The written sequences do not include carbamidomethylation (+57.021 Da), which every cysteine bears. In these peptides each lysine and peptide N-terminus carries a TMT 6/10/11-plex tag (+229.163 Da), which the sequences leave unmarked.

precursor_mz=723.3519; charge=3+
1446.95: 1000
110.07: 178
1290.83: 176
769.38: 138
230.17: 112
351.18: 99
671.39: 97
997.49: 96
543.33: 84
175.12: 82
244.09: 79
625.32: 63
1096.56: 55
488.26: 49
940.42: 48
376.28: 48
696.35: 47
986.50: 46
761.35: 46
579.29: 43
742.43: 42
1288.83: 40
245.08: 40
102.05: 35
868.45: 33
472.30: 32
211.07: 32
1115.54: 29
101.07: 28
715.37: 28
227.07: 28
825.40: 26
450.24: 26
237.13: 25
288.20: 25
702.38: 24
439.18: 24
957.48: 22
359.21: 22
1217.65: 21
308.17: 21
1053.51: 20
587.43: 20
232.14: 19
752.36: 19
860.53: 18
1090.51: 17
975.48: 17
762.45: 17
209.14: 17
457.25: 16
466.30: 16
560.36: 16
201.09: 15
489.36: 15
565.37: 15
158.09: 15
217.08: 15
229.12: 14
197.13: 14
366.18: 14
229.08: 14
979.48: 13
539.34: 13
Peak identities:
ion	m/z
y1	175.12
y4	488.26
y5	625.32
y6	696.35
y7	825.40
y8	940.42
y9	1053.51
b1	359.21
b2	472.30
b3	543.33
b4	671.39
b5	742.43
b7	986.50
b8	1115.54
y1-NH3	158.09
Q immonium	101.07
E immonium	102.05
H immonium	110.07
cleaved tag	230.17
Proposed sequence: ELAQAEDELDEAHNQAR
Estimated confidence: 0.99
Modified residues: only the fixed ones
Chemical formula: C86[13C]4H143N26[15N]O35
Calculated mass: 2167.0344 Da
Explained intensity: 30%
Bond coverage: 13 of 16
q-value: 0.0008
Taxon: Homo sapiens
Neutral mass: 2167.034 Da

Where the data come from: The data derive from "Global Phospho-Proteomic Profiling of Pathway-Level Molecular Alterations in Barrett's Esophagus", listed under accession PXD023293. The sample derives from Homo sapiens. The protease used was trypsin. The instrument used was Q Exactive HF-X. Processing: isotope clusters collapsed and converted to charge 1; other peaks left as measured.